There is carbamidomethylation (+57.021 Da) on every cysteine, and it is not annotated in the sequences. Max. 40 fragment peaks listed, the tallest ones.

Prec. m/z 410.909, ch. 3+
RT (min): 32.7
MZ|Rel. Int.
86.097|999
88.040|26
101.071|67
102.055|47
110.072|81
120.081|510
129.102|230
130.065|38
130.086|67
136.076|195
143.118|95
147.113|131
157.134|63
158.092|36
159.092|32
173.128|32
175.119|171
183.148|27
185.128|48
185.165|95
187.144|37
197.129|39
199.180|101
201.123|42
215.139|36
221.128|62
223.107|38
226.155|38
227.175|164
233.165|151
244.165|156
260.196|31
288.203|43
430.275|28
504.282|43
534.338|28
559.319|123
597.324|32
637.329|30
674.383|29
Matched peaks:
- 147.113: y(1) +K
- 244.165: y(2) +P
- 504.282: b(4)
- 129.102: y(1)-H2O
- 130.086: y(1)-NH3
- 226.155: y(2)-H2O
- 597.324: y(5)-NH3
- 86.097: L/I immonium
- 101.071: Q immonium
- 102.055: E immonium
- 120.081: F immonium
Shortlist:
1. KVEFIQELPK (90%)
Share of listed intensity explained: 55%
Protein: Acyl-coenzyme A synthetase ACSM3, mitochondrial (ACSM3, Q53FZ2)
Species: Homo sapiens
Observed mass: 1229.705 Da
Stretches of unproven order: K1-F4, I5-L8

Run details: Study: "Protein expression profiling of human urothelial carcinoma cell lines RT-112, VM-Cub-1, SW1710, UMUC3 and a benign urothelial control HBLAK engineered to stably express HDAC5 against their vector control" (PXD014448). The biological material was derived from Homo sapiens. Recorded for this sample: strain: SW1710; material: cultured cells; genotype: empty vector control; health: urothelial carcinoma; medium: DMEM GlutaMAX with 10% fetal calf serum. Digestion: trypsin. Fragmentation was carried out by HCD, with Q Exactive as the instrument.